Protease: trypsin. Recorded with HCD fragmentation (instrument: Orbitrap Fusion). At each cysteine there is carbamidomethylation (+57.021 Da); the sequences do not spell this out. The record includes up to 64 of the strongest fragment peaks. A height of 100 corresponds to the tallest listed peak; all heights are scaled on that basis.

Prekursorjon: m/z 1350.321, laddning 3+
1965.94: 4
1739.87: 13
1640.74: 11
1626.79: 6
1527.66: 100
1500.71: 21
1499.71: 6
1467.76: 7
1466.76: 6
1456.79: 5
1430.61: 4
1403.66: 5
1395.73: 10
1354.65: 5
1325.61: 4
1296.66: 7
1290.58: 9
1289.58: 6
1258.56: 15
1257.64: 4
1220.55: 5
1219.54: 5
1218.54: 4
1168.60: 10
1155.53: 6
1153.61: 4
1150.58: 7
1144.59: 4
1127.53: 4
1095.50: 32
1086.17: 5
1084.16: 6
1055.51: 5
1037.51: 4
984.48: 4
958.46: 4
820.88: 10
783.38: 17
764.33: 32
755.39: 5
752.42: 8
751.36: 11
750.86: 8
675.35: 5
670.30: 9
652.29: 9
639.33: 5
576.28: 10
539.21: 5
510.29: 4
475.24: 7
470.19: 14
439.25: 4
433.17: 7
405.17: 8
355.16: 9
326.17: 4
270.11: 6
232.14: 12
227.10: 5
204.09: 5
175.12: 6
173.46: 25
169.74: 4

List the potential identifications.
LAEPVELSDTIQVACIPEQDSLLPGDYPCYVTGWGR (99%)

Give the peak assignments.
y1 175.12, int(EP) 227.10, y2 232.14, int(PGD) 270.11, int(EPV) 326.17, int(PEQ) 355.16, int(PGDY) 433.17, int(PVEL) 439.25, int(PEQD) 470.19, y4 475.24, b5 510.29, y5 576.28, b6 639.33, int(PEQDSL) 670.30, y6 675.35, b7 752.42, y13^2 764.33, y14^2 820.88, b10-H2O 1037.51, b10 1055.51, y9 1095.50, b11-H2O 1150.58, y20^2 1155.53, b11 1168.60, y10 1258.56, b12 1296.66, b13 1395.73, y12 1430.61, b14 1466.76, b14+i 1467.76, y13 1527.66, b15 1626.79, y14 1640.74, b16 1739.87